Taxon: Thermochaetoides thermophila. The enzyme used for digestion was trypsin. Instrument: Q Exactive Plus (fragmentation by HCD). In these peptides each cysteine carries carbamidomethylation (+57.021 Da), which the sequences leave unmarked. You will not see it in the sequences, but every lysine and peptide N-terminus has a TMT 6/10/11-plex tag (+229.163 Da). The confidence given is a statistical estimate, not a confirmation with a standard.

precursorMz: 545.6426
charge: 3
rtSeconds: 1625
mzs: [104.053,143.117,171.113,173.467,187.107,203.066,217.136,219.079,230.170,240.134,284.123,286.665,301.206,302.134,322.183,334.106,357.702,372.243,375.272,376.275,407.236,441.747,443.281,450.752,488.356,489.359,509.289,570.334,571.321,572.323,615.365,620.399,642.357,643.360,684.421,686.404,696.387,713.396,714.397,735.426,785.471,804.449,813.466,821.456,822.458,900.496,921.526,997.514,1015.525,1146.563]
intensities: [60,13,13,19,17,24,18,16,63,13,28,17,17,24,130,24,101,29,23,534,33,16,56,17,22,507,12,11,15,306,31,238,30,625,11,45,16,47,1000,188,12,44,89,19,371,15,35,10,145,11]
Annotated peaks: 376.275: y1, 489.359: y2, 620.399: y3, 735.426: y4, 822.458: y5, 921.526: y6, 301.206: b1, 372.243: b2, 443.281: b3, 572.323: b4, 643.360: b5, 714.397: b6, 813.466: b7, 900.496: b8, 1015.525: b9, 1146.563: b10, 804.449: y5-H2O, 696.387: b6-H2O, 997.514: b9-H2O, 615.365: a5, 686.404: a6, 785.471: a7, 143.117: AV-CO internal, 171.113: AV internal, 187.107: VS internal, 203.066: SD internal, 284.123: VSD-H2O internal, 302.134: VSD internal, 334.106: SDM internal, 104.053: imm M, 230.170: tag ion
Putative peptide: AAAEAAVSDMLK
Confidence in the match: secure, 99%
Formula: C65[13C]8H125N15[15N]2O22S
Bonds covered: 11 of 11
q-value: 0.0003
Species: Chaetomium thermophilum
Neutral mass: 1633.906 Da
Order not fixed by the main ion series: none